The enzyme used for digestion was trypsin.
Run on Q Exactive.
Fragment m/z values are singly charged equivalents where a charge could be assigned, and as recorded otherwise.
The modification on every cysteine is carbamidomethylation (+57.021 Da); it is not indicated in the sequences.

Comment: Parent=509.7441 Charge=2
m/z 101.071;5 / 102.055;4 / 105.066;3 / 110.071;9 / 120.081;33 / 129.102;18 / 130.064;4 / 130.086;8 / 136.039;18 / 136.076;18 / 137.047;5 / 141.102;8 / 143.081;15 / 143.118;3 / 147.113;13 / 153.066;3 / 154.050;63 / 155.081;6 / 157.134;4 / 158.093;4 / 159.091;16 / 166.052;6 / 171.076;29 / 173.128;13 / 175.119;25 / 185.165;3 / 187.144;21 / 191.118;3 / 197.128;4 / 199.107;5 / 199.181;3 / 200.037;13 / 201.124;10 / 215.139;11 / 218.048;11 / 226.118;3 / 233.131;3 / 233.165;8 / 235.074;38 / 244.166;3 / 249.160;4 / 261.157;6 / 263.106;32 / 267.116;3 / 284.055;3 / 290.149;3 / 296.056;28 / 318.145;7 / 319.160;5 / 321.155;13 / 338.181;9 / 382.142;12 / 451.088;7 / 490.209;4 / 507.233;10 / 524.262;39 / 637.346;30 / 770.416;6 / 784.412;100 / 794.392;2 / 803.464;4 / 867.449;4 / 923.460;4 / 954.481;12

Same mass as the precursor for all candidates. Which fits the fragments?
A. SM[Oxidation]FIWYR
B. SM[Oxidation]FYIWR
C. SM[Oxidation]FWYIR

A = SM[Oxidation]FIWYR.

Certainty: almost certain, 99%
Interpreted peaks: {"120.081": "Imm-F", "136.076": "Imm-Y", "158.093": "y1-NH3", "159.091": "Imm-W", "171.076": "b2-CH4SO", "175.119": "y1", "233.165": "int. FI-CO", "235.074": "b2", "261.157": "int. FI", "318.145": "b3-CH4SO", "321.155": "y2-NH3", "338.181": "y2", "382.142": "b3", "507.233": "y3-NH3", "524.262": "y3", "637.346": "y4", "784.412": "y5", "867.449": "y6-CH4SO"}